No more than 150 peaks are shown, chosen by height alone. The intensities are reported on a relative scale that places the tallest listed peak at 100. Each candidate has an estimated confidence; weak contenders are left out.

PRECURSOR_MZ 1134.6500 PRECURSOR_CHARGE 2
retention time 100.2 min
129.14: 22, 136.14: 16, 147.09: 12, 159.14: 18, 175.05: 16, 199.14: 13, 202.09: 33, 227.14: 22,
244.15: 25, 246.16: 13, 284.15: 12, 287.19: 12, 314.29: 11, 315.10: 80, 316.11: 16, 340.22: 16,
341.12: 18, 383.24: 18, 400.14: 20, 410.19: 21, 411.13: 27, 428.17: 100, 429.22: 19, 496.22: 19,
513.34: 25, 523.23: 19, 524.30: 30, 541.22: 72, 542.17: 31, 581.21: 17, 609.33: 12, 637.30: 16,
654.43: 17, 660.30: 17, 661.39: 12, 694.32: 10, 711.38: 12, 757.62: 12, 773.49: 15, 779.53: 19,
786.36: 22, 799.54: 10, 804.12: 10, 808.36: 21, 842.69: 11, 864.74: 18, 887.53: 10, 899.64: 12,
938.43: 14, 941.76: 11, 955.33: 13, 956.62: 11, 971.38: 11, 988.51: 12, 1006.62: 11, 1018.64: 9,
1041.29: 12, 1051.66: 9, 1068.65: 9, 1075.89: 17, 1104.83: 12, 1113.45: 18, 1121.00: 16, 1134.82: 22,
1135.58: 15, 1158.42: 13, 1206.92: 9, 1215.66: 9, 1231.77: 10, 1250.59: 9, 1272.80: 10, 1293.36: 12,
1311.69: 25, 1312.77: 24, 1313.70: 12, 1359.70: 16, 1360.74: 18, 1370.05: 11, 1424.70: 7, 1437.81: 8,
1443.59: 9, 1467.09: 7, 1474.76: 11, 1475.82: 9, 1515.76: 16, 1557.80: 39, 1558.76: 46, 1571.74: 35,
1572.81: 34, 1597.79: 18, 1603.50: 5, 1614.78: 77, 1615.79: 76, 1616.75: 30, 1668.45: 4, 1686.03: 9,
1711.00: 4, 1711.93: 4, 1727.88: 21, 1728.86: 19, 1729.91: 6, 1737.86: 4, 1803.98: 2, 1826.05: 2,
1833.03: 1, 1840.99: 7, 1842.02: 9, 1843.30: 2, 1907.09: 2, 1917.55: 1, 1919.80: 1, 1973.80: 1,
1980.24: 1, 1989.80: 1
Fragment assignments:
  175.05 y1 +R
  246.16 y2 +A
  660.30 y6
  773.49 y7 +L
  1215.66 y11
  1359.70 y13 +GS
  1557.80 y15 +PT
  779.53 y15++
  1614.78 y16 +G
  1727.88 y17 +I
  1840.99 y18 +L
  202.09 b2 +SN
  315.10 b3 +I
  428.17 b4 +L
  541.22 b5 +L
  654.43 b6 +I
  711.38 b7 +G
  808.36 b8 +P
  341.12 y3-H2O
  1597.79 y16-NH3
  1711.00 y17-NH3
  410.19 b4-H2O
  411.13 b4-NH3
  523.23 b5-H2O
  524.30 b5-NH3
  637.30 b6-NH3
  694.32 b7-NH3
  287.19 a3
  400.14 a4
  513.34 a5
  938.43 a10
  429.22 b4 13C
  542.17 b5 13C
  1558.76 y15 13C
  1615.79 y16 13C
  1711.93 y17-NH3 13C
  1728.86 y17 13C
  1842.02 y18 13C
ID: SNILLIGPTGSGK[Carbamyl]TLLAETLAR
Reliability: 85%
Modified residues: carbamylation on K13; Molecular formula: C99H174N28O32

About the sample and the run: Enzyme: trypsin. Fragmentation: HCD; instrument: Orbitrap Fusion. Fragments were measured at unit resolution, so match them within 0.5 m/z.